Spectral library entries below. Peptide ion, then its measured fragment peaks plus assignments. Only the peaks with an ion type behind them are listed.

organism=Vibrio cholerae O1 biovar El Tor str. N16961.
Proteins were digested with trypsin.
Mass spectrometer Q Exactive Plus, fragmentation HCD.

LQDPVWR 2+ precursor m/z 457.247
169.132 | 1.9 PV-CO internal; 175.118 | 8.0 y1; 197.127 | 1.7 PV internal; 214.154 | 2.0 a2; 225.122 | 9.6 b2-NH3; 242.149 | 11.6 b2; 244.091 | 6.8 QD internal; 279.162 | 2.8 y4++
312.154 | 1.8 DPV internal; 340.149 | 1.9 b3-NH3; 344.170 | 5.0 y2-NH3; 357.176 | 4.5 b3; 361.197 | 4.9 y2; 391.698 | 3.2 y6-H2O++; 460.266 | 1.9 y3; 540.291 | 4.0 y4-NH3
557.317 | 100.0 y4; 672.344 | 29.5 y5; 783.374 | 9.2 y6-NH3; 800.402 | 8.2 y6
Estimated confidence: firm, 99%